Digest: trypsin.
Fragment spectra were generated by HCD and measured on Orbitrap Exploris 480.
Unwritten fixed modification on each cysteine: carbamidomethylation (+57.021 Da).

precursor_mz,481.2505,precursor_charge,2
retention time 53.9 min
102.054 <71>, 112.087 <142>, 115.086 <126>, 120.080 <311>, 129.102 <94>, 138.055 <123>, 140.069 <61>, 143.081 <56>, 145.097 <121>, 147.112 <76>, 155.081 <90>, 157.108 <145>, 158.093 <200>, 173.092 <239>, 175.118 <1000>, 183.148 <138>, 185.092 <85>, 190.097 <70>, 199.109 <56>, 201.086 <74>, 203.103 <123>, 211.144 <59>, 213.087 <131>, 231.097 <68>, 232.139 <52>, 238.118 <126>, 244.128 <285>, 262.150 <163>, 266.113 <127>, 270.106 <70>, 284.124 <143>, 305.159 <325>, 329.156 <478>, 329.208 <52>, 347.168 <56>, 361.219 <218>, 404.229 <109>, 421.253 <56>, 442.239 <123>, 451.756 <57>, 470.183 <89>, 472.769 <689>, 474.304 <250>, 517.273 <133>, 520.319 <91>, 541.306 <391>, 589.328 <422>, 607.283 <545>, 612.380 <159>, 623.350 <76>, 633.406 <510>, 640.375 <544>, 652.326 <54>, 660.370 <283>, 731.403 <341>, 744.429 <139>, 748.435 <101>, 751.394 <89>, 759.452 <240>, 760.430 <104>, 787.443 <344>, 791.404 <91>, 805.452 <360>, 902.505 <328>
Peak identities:
| m/z | ion |
|---|---|
| 175.118 | y1 |
| 589.328 | y5 |
| 731.403 | y7 |
| 244.128 | internal TAA |
| 660.370 | y6 |
| 474.304 | y4 |
| 361.219 | y3 |
| 158.093 | y1-NH3 |
| 262.150 | y2 |
| 157.108 | y1-H2O |
| 284.124 | b3-H2O |
| 112.087 | Imm-R-NH3 |
| 213.087 | b2-H2O |
| 203.103 | a2 |
| 470.183 | b5-H2O |
| 102.054 | a1 |
| 231.097 | b2 |
Call: ETAADLVSR, probability 99%
Molecular formula: C39H68N12O16; Monoisotopic mass: 960.4876 Da; Precursor mass error: -1.2 ppm; Intensity explained: 33%; Bond coverage: 7 of 8; Order not shown by the fragments: E1-T2
Likely co-fragmented peptide: RGDIVVFR, charge 2, m/z 481.28; its peaks: b3 329.156, y3 421.253, b4 442.239, y4 520.319, b5 541.306, y5 633.406, b6 640.375, y6 748.435, b7 787.443, y7 805.452